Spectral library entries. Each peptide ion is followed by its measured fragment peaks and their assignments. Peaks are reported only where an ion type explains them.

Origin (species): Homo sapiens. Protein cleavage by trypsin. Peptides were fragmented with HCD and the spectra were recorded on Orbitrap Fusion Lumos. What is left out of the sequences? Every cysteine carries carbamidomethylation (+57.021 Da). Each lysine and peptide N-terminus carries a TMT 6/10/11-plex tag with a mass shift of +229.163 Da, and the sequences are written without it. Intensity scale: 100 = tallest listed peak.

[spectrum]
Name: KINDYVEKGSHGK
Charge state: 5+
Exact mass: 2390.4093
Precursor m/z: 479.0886
  Peak m/z   I(rel) %      label
   110.071         48 immonium H
   136.075         20 immonium Y
   230.170         59 intact tag
   285.681         26       y3++
   294.217          9       b1++
   350.760          6       b2++
   357.895         10      y6+++
   376.276         32         y1
   407.782         10       b3++
   433.298         94         y2
   465.295        100       b4++
   475.487         20    p-H2O^5
   475.688         12    p-NH3^5
   488.288          5      y9+++
   536.337         10       y6++
   546.827         41       b5++
   560.005          9      b8+++
   570.358         14         y3
   579.017         23      b9+++
   591.855          5   y7-H2O++
   596.361         16       b6++
   600.859         17       y7++
   608.028         39     b10+++
   650.390         10       y8++
   660.882          9       b7++
   714.410          8         y5
Reliability: 99%

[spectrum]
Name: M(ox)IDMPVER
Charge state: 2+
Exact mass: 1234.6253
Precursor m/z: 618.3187
  Peak m/z   I(rel) %      label
   175.119         12         y1
   230.170         13 intact tag
   287.135          1     y2-NH3
   377.205          1         b1
   426.291          1   b2-CH4SO
   483.257          2     y4-NH3
   500.281          2         y4
   541.318         18   b3-CH4SO
   586.320        100  p-CH4SO++
   605.316          4         b3
   614.300          1     y5-NH3
   631.323         23         y5
   672.359          9   b4-CH4SO
   736.357          3         b4
   746.351          2         y6
   859.436          3         y7
   868.477          3   b6-CH4SO
Reliability: 99%